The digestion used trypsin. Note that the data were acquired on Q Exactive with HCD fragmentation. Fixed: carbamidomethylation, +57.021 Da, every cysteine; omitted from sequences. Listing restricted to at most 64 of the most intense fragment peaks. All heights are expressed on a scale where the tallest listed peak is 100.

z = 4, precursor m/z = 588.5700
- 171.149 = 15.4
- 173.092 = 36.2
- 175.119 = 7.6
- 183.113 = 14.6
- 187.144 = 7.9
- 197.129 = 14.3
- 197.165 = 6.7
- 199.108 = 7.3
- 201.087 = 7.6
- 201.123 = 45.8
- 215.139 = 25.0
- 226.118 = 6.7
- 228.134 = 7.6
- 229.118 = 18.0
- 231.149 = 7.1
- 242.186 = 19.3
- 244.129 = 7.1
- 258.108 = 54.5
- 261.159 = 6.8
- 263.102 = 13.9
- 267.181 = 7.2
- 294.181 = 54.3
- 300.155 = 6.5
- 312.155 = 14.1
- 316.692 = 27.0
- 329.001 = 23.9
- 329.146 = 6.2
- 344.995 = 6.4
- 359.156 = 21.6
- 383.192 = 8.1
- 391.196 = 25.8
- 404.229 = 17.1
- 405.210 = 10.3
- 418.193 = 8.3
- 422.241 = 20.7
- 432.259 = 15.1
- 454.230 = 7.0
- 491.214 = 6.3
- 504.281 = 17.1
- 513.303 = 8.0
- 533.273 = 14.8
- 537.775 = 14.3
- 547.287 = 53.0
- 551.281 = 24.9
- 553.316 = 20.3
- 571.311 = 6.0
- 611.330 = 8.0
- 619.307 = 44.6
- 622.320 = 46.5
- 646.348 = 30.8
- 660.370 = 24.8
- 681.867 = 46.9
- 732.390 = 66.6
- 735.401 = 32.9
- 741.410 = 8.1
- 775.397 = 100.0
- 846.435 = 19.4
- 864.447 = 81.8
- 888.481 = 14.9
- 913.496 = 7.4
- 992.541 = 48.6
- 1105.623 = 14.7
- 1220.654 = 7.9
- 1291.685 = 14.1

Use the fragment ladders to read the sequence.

A precursor at m/z 588.5700 with charge 4+ means a neutral mass of 2350.251 Da.

Reading the y ions from the C-terminus, with water plus a proton (19.018) as the start:
y2 294.181: +275.163 = maybe F + K; order not shown
y3 422.241: +128.060 = Q
y4 551.281: +129.040 = E
y5 622.320: +71.039 = A
y6 735.401: +113.081 = L/I
y7 864.447: +129.046 = E
y8 992.541: +128.094 = K
y9 1105.623: +113.082 = L/I
y10 1220.654: +115.031 = D
y11 1291.685: +71.031 = A
Last y ion to whole peptide (MH+): 1059.57 = a gap, left open

b fragments, read from the N-terminus, starting with one proton (1.007):
b(n) 432.259: +431.252 = a gap, left open
b(n) 547.287: +115.028 = D
b(n) 660.370: +113.083 = L/I
b(n) 775.397: +115.027 = D
b(n) 888.481: +113.084 = L/I

Between the cleavages of b 888.481 and y 1291.685, by the precursor mass: 172.10 = maybe A + T; order not shown

That gives <gap 431.252>DLDL<gap 172.10>ADLKELAEQ<gap 275.163>; these steps do not settle the rest. Each L may be isoleucine.

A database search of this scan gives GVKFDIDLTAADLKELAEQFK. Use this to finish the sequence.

Gap 431.252 -> GVKF (431.253)
Gap 172.10 -> TA (172.085)
Gap 275.163 -> FK (275.163)
Whole peptide: calculated 2350.242 Da, measured 2350.251.

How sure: 0.99
Fragment ions: 294.18 y2, 422.24 y3, 551.28 y4, 622.32 y5, 735.40 y6, 864.45 y7, 992.54 y8, 1105.62 y9, 553.32 y9²⁺, 1220.65 y10, 1291.69 y11, 646.35 y11²⁺, 681.87 y12²⁺, 732.39 y13²⁺, 432.26 b4, 547.29 b5, 660.37 b6, 775.40 b7, 888.48 b8, 404.23 y3-H2O, 405.21 y3-NH3, 533.27 y4-H2O, 267.18 b3-H2O, 173.09 internal TA, 187.14 internal LT-CO, 197.13 internal LT-H2O, 201.09 internal AE, 201.12 internal DI-CO, 215.14 internal LT, 226.12 internal TAA-H2O, 229.12 internal DI, 242.19 internal LK, 244.13 internal TAA, 258.11 internal EQ, 263.10 internal FD, 300.16 internal ADL, 329.15 internal AEQ, 359.16 internal TAAD, 391.20 internal KFD, 491.21 internal FDID, 504.28 internal KFDI